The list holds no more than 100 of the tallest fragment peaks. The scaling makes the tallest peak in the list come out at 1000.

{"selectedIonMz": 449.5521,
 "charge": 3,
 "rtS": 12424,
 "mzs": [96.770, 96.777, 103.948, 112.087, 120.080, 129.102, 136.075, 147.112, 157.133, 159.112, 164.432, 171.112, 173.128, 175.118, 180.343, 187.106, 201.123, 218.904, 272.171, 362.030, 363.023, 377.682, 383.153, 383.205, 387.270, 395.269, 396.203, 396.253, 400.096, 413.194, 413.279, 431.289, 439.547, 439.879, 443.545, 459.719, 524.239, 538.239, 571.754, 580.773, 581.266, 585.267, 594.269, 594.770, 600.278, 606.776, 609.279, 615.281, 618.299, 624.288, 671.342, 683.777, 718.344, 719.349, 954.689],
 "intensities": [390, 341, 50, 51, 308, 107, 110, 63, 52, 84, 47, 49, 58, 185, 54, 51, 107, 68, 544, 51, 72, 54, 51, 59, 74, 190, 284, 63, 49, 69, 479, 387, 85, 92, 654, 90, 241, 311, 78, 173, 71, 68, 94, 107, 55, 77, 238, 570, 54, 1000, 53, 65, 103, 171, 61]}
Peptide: VSILGFGSFEPR, carrying a calcium ion in place of two protons (+37.947 Da) at an undetermined site
Conf.: 90%
Precursor neutral mass: 1345.634 Da
Matched peaks: 175.118 [y1]; 272.171 [y2]; 580.773 [y10++]; 624.288 [y11++]; 187.106 [b2]; 413.279 [b4]; 615.281 [y11-H2O++]; 395.269 [b4-H2O]; 159.112 [a2]; 443.545 [parent-H2O+++]; 171.112 [internal LG]; 173.128 [internal SI-CO]; 201.123 [internal SI]; 112.087 [R-NH3 immonium]; 120.080 [F immonium]

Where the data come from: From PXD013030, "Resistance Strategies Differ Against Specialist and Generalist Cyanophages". Sample conditions: organism: Synechococcus; treatment: cyanophage infection. Cleavage enzyme: trypsin. The mass spectrometer used was Q Exactive, with HCD as the fragmentation method.